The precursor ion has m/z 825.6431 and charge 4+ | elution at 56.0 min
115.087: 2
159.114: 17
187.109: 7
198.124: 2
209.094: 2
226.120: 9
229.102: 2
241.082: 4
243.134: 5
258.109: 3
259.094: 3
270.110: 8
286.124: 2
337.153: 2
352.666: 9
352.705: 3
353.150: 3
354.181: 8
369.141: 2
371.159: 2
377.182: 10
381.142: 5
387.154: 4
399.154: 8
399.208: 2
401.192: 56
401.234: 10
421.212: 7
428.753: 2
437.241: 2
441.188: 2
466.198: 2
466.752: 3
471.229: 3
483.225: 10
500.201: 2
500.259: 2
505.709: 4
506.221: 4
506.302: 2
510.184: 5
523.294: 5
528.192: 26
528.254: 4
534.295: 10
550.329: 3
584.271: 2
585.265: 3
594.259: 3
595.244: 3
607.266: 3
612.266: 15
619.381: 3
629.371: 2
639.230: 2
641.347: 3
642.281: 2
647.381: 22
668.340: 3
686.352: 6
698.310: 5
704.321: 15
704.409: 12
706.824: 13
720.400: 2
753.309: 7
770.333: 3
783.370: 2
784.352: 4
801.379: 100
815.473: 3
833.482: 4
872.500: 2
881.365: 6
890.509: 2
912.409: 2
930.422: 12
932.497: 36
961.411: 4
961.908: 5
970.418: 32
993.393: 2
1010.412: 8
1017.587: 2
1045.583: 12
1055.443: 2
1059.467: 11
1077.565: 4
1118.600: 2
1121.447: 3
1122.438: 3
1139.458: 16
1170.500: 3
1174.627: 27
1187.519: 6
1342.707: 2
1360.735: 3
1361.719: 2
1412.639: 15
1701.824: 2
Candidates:
* SVPPPELIGPMLEPGDEEPQQEEPPTESRD: very strong, 99%
Mods: none | Elemental formula: C141H219N35O54S | Calculated monoisotopic mass: 3298.5187 Da | Explained intensity: 65% | Cleavages seen: 15 of 29 | From protein: X antigen family member 3 (XAGE3, Q8WTP9) | Protein's organism: Homo sapiens | Order taken from the database: S1-V2, P3-L7, P10-M11, L12-E13, P14-E18, P19-Q20, S28-D30
Peak identities:
159.11	a(2)
187.11	b(2)
198.12	int(PQ-CO)
226.12	int(PQ)
229.10	int(PM)
241.08	int(EE-H2O)
243.13	int(EL)
258.11	int(QE)
259.09	int(EE)
270.11	int(PGD)
286.12	int(GPM)
352.67	y(6)++
354.18	int(PQQ)
369.14	int(QEE-H2O)
377.18	y(3)
387.15	int(QEE)
399.15	int(EPGD)
399.21	int(IGPM)
401.19	y(7)++
421.21	int(PPPE)
437.24	int(PPEL)
471.23	int(PMLE)
483.23	int(EPQQ)
506.22	y(4)
534.30	int(PPPEL)
550.33	int(PPELI)
585.27	y(10)-H2O++
607.27	y(5)
612.27	int(PQQEE)
647.38	int(PPPELI)
668.34	int(PPTESR)
698.31	y(12)-NH3++
704.32	y(6)
706.82	y(12)++
720.40	b(7)
783.37	y(7)-H2O
784.35	y(7)-NH3
801.38	y(7)
815.47	b(8)-H2O
833.48	b(8)
872.50	b(9)-H2O
890.51	b(9)
912.41	y(8)-H2O
930.42	y(8)
961.41	y(17)-H2O++
961.91	y(17)-NH3++
970.42	y(17)++
1059.47	y(9)
1118.60	b(11)
1170.50	y(10)-NH3
1187.52	y(10)
1342.71	b(13)-H2O
1360.74	b(13)
1412.64	y(12)

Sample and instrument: Source organism: Homo sapiens. The method of fragmentation was HCD.